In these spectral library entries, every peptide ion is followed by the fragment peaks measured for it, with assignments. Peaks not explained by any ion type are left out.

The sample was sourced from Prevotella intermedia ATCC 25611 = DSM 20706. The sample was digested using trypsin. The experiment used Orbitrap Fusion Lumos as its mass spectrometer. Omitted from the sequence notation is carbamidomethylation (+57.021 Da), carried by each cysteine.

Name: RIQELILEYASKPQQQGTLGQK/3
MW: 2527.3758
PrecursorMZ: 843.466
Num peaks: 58
129.102 55 y(1)-H2O
130.086 5 y(1)-NH3
136.076 25 imm Y
147.113 9 y(1)
198.124 7 PQ-CO internal
216.135 25 SK internal
226.119 8 PQ internal
243.134 4 EL internal
257.161 3 y(2)-H2O
258.145 5 y(2)-NH3
275.172 2 y(2)
287.172 3 ASK internal
332.194 14 y(3)
354.178 7 PQQ internal
377.235 4 b(6)²⁺
433.778 6 b(7)²⁺
445.278 7 y(4)
482.237 4 PQQQ internal
498.299 6 b(8)²⁺
527.295 8 b(4)
534.280 3 y(10)-NH3²⁺
542.792 14 y(10)²⁺
579.830 3 b(9)²⁺
603.347 12 y(6)
606.840 6 y(11)²⁺
640.308 3 PQQQGT internal
640.379 15 b(5)
650.356 4 y(12)²⁺
714.383 5 y(7)-NH3
725.468 5 a(6)
731.406 8 y(7)
753.463 38 b(6)
767.405 4 y(14)²⁺
837.463 5 precursor-H2O³⁺
837.796 11 precursor-NH3³⁺
838.553 4 a(7)
859.465 9 y(8)
866.548 22 b(7)
967.595 6 a(8)
970.497 5 y(9)-NH3
987.523 4 y(9)
995.590 64 b(8)
1033.555 4 b(18)-H2O²⁺
1066.567 8 y(10)-H2O
1067.554 12 y(10)-NH3
1084.576 100 y(10)
1130.658 6 a(9)
1158.653 22 b(9)
1201.693 16 a(10)
1212.671 7 y(11)
1229.690 32 b(10)
1282.683 3 y(12)-NH3
1288.727 10 a(11)
1298.712 7 b(11)-H2O
1299.707 13 y(12)
1316.723 30 b(11)
1370.737 5 y(13)
1444.816 20 b(12)
Match confidence: 0.99

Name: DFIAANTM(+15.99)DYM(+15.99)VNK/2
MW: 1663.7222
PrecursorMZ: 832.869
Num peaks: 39
120.081 6 imm F
129.102 6 y(1)-H2O
147.113 10 y(1)
157.134 3 IA-CO internal
185.128 8 IA internal
235.108 79 a(2)
244.130 5 y(2)-NH3
261.157 23 y(2)
263.103 100 b(2)
358.175 5 b(3)-H2O
360.224 10 y(3)
376.187 47 b(3)
419.227 3 a(4)
426.135 5 M(+15.99)DY internal
443.262 9 y(4)-CH4SO
447.224 20 b(4)
490.265 6 a(5)
507.260 16 y(4)
518.261 5 b(5)
565.733 3 y(9)-NH3²⁺
606.325 11 y(5)-CH4SO
670.323 22 y(5)
721.349 11 y(6)-CH4SO
785.349 20 y(6)
868.388 8 y(7)-CH4SO
932.380 7 y(7)
969.435 7 y(8)-CH4SO
1033.437 7 y(8)
1034.432 8 y(8) 13C
1083.473 17 y(9)-CH4SO
1130.443 4 y(9)-NH3
1147.474 13 y(9)
1154.511 12 y(10)-CH4SO
1201.480 3 y(10)-NH3
1218.507 11 y(10)
1225.547 16 y(11)-CH4SO
1271.529 3 y(11)-H2O
1289.544 10 y(11)
1290.549 10 y(11) 13C
Match confidence: 0.99